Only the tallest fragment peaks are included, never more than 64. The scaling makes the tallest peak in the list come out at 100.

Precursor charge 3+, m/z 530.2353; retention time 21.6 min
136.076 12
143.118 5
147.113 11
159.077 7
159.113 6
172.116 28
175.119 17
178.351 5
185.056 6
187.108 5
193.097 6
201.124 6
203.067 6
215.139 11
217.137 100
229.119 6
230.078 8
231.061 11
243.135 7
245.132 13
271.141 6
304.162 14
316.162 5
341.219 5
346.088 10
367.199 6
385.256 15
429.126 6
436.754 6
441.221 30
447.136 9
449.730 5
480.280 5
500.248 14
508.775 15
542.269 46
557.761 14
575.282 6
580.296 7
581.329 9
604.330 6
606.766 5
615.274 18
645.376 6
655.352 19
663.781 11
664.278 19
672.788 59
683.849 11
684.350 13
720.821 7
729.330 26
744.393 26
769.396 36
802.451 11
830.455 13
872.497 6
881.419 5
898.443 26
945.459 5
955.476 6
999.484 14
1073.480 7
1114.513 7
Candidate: MLDDDTENLTHER
P(correct): 99%
Mass error: +0.4 ppm
Bonds covered: 12 of 12
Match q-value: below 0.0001
Source protein: Multiprotein-bridging factor 1a (MBF1A, Q9SJI8)
Location: 66-78
Neutral mass: 1587.684 Da
Order taken from the database: none
Matched peaks:
y1: 175.119
int. LD-CO: 201.124
int. DD-CO: 203.067
int. LT: 215.139
a2: 217.137
int. LD: 229.119
int. DD: 231.061
b2: 245.132
y2: 304.162
int. DDD: 346.088
y3: 441.221
int. DDDT: 447.136
y8^2: 500.248
y4: 542.269
y9^2: 557.761
y10-NH3^2: 606.766
y10^2: 615.274
y5: 655.352
y11-H2O^2: 663.781
y11-NH3^2: 664.278
y11^2: 672.788
y12-NH3^2: 720.821
y12^2: 729.330
y6: 769.396
y7-NH3: 881.419
y7: 898.443
y8: 999.484
y9: 1114.513

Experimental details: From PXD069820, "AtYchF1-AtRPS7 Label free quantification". Sample origin: Arabidopsis thaliana. Sample conditions: material: whole seedlings; time: 11 days old. The enzyme used for digestion was trypsin. Mass spectrometer: Orbitrap Fusion Lumos. Fragmentation method: HCD.